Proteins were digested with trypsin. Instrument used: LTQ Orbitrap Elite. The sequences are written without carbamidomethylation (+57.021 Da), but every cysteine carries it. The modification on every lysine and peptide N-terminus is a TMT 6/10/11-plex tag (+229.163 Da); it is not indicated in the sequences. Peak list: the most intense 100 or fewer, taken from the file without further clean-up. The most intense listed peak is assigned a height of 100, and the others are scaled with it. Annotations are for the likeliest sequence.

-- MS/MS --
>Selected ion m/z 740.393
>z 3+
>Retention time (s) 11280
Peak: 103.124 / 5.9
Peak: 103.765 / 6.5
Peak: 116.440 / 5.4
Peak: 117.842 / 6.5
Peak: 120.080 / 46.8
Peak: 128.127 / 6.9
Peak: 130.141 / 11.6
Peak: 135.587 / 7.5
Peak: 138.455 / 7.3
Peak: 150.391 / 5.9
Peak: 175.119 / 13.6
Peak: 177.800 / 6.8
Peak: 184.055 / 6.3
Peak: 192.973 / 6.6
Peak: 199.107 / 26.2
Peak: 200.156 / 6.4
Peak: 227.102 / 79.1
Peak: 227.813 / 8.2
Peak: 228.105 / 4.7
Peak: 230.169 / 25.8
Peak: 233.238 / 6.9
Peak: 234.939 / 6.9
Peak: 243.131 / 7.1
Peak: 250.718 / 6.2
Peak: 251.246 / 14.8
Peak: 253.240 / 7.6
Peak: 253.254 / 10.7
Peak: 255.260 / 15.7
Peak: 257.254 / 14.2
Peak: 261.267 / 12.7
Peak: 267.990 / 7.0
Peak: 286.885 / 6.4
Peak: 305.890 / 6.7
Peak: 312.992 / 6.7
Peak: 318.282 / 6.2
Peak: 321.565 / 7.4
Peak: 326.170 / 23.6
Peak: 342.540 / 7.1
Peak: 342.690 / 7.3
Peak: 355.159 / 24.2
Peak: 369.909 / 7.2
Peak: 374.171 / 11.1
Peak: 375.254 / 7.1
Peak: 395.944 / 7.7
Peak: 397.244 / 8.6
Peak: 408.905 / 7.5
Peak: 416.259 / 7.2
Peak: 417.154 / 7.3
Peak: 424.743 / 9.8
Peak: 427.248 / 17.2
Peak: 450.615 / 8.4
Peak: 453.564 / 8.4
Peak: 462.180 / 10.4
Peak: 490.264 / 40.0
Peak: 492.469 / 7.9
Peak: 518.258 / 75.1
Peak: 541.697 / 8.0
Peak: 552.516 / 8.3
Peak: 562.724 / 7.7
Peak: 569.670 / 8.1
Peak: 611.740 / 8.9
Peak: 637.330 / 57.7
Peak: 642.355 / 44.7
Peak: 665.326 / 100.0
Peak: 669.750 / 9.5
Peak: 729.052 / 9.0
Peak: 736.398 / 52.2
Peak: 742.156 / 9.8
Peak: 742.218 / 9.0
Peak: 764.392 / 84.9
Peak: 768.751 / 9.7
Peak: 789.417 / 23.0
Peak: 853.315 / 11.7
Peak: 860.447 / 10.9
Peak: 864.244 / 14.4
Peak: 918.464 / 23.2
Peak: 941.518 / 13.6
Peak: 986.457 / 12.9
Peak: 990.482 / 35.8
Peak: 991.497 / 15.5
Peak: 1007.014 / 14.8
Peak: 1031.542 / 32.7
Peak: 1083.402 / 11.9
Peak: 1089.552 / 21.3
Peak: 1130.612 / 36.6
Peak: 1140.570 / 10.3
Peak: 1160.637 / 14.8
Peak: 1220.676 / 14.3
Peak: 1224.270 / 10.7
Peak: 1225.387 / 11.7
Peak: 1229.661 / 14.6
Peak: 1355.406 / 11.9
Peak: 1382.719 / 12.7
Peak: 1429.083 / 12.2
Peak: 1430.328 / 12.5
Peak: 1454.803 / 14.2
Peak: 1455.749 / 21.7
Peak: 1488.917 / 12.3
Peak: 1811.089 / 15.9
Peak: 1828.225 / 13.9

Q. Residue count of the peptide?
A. A total of 17 residues.

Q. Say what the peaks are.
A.
| m/z | ion |
|---|---|
| 120.080 | immonium F |
| 128.127 | reporter |
| 130.141 | reporter |
| 175.119 | y1 |
| 230.169 | intact tag |
| 326.170 | internal-VPE |
| 355.159 | internal-PEQ |
| 374.171 | internal-EFP |
| 416.259 | y3 |
| 490.264 | a3 |
| 518.258 | b3 |
| 637.330 | a4 |
| 642.355 | y5 |
| 665.326 | b4 |
| 736.398 | a5 |
| 764.392 | b5 |
| 789.417 | y6 |
| 918.464 | y7 |
| 990.482 | b7 |
| 1031.542 | y8 |
| 1089.552 | b8 |
| 1130.612 | y9 |
| 1229.661 | y10 |
| 1455.749 | y12 |

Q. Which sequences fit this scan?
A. AGCFVPEVVLEFPEQLR
Assignment confidence: near certain, 99%
Competing matches: none close

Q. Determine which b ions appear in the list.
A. b3, b4, b5, b7 and b8.

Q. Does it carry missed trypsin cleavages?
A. Missed sites: 0.

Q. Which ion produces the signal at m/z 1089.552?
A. You are looking at b8 at m/z 1089.552, which corresponds to the first 8 residues (AGCFVPEV), charge 1+.

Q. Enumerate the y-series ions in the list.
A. y1, y3, y5, y6, y7, y8, y9, y10 and y12.